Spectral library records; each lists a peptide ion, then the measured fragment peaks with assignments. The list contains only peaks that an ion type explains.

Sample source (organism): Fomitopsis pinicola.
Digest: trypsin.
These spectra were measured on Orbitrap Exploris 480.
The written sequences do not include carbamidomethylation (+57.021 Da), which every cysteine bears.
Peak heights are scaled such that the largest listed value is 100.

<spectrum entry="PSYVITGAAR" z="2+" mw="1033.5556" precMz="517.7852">
<mz>136.0755 157.0975 167.0800 175.1195 185.0917 348.1557 374.2141 475.2615 588.3477 687.4167 850.4776</mz>
<intensity>100 46 26 90 39 37 20 40 67 47 47</intensity>
<ion>"Imm-Y" "a2" "b2-H2O" "y1" "b2" "b3" "y4" "y5" "y6" "y7" "y8"</ion>
</spectrum>
ID confidence: firm, 99%

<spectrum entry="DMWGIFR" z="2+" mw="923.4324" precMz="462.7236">
<mz>120.0812 159.0916 175.1202 219.0802 305.1600 322.1858 331.1785 435.2731 492.2931 678.3731</mz>
<intensity>7 100 12 43 11 5 17 7 63 54</intensity>
<ion>"Imm-F" "Imm-W" "y1" "a2" "y2-NH3" "y2" "y5-NH3++" "y3" "y4" "y5"</ion>
</spectrum>
ID confidence: firm, 99%

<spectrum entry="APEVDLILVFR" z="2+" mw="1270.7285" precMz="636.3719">
<mz>120.0808 141.1022 169.0964 175.1204 298.1394 534.3467 647.4205 760.5129 875.5350 974.6057</mz>
<intensity>96 63 34 36 70 31 34 38 100 84</intensity>
<ion>"Imm-F" "a2" "b2" "y1" "b3" "y4" "y5" "y6" "y7" "y8"</ion>
</spectrum>
ID confidence: firm, 99%